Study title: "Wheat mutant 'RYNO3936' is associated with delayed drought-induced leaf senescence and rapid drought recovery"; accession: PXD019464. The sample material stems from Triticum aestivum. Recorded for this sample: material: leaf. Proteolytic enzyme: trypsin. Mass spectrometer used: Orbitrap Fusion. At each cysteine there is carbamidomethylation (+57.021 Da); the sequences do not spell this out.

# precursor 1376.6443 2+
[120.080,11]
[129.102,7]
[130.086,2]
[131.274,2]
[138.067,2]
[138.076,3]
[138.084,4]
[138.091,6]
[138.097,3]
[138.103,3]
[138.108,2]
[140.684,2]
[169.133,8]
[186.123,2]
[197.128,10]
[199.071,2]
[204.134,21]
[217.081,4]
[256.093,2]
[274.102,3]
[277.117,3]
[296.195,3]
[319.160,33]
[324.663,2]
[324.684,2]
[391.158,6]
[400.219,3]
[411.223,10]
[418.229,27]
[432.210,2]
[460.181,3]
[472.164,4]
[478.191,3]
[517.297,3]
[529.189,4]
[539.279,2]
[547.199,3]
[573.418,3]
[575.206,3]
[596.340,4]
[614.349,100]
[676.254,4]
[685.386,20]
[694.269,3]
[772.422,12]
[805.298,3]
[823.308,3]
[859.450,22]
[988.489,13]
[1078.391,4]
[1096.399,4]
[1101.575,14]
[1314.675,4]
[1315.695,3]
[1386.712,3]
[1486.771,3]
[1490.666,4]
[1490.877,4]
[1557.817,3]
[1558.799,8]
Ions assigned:
204.134  y2
319.160  y3
418.229  y4
517.297  y5
614.349  y6
685.386  y7
772.422  y8
859.450  y9
988.489  y10
1101.575  y11
1314.675  y13
1486.771  y15
1557.817  y16
217.081  b2
547.199  b6
694.269  b7
823.308  b8
1096.399  b11
129.102  y1-H2O
130.086  y1-NH3
186.123  y2-H2O
400.219  y4-H2O
596.340  y6-H2O
199.071  b2-H2O
472.164  b5-H2O
529.189  b6-H2O
676.254  b7-H2O
805.298  b8-H2O
1078.391  b11-H2O
169.133  int PV-CO
197.128  int PV
256.093  int SEG-H2O
274.102  int SEG
277.117  int FE
296.195  int PVV
391.158  int EGGF
411.223  int PVVD
120.080  F immonium
Candidate: TDSEGGFESDAVATANVLESSAPVVDGK, confident, 99%
Modifications: none; Formula: C115H182N30O48; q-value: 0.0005; Order taken from the database: T1-D2, S3-G6, S9-A11, T14-A15, N16-V17, G27-K28